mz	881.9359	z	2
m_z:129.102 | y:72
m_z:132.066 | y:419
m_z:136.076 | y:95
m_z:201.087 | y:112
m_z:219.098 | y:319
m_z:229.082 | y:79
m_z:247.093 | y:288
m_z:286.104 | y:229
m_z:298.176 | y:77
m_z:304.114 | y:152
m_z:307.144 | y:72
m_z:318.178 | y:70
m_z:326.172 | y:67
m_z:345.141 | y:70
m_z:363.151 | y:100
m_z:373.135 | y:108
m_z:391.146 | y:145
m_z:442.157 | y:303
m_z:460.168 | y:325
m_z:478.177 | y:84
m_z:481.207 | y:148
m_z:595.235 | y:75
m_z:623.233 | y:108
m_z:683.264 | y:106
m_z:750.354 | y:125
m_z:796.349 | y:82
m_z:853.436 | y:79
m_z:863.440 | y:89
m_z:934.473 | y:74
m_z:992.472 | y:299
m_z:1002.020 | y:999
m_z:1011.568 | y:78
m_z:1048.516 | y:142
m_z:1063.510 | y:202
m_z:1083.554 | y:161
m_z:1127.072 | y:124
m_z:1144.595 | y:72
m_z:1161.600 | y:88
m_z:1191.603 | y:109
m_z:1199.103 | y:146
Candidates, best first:
1. ETLEELNAIENAFNR	highly likely
Elemental formula: C75H119N21O28; Matched intensity: 9%; Bonds covered: 5 of 14; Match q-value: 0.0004; Source protein: Coproheme decarboxylase (chdC, A0ABT6TBU5); Location: 77-91; Observed mass: 1761.857 Da; Order not shown by the fragments: E1-E5, E10-R15
Peak annotations:
y6 750.354
y7 863.440
y8 934.473
y9 1048.516
y10 1161.600
b3-H2O 326.172

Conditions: The specimen is from Cohnella sp. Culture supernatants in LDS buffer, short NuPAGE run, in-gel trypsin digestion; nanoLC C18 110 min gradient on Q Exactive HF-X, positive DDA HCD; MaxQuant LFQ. Sample conditions: strain: 56 VKM B-36720; genome: JAZDQE000000000; material: culture supernatant (secretome); extract: in-gel tryptic digest. Protease: trypsin. MS/MS fragmentation: HCD.